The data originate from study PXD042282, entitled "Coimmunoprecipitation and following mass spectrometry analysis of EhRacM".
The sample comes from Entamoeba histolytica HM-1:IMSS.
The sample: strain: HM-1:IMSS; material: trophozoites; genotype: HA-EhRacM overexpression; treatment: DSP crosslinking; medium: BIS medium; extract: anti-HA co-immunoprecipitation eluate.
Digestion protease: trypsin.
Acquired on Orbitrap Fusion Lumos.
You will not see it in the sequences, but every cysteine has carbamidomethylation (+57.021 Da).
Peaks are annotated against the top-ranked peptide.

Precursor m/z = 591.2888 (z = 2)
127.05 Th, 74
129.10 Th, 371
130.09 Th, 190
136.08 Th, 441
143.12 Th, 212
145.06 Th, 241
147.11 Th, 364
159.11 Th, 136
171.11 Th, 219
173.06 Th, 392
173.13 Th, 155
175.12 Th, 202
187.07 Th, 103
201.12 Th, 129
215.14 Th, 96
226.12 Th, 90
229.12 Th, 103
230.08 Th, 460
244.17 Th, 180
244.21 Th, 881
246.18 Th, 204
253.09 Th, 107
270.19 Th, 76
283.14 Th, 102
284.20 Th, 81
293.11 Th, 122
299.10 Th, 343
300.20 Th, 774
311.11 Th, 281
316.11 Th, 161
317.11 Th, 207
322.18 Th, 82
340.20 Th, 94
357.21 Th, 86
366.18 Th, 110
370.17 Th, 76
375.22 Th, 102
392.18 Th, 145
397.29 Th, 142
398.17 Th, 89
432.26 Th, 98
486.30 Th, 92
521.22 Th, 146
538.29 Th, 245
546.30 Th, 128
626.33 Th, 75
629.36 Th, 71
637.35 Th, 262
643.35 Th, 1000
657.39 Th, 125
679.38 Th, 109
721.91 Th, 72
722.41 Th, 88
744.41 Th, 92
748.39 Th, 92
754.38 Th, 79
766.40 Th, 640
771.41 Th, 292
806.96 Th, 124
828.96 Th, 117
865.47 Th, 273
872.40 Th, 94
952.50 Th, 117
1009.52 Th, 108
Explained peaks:
766.40,y(6)
230.08,b(3)
136.08,imm(Y)
173.06,b(2)
129.10,y(1)-H2O
147.11,y(1)
299.10,b(4)-H2O
865.47,y(7)
637.35,y(5)
538.29,y(4)
145.06,a(2)
317.11,b(4)
246.18,y(2)
130.09,y(1)-NH3
521.22,int. EVYE
392.18,int. EVY
952.50,y(8)
1009.52,y(9)
375.22,y(3)
748.39,y(6)-H2O
398.17,b(5)-H2O
357.21,y(3)-H2O
Matches:
#1 DGGSVEVYEVK (confidence 0.99)
Mods: none | Elemental formula: C51H80N12O20 | Monoisotopic mass: 1180.5612 Da | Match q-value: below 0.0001 | Organism: Entamoeba histolytica | Stretches of unproven order: D1-G2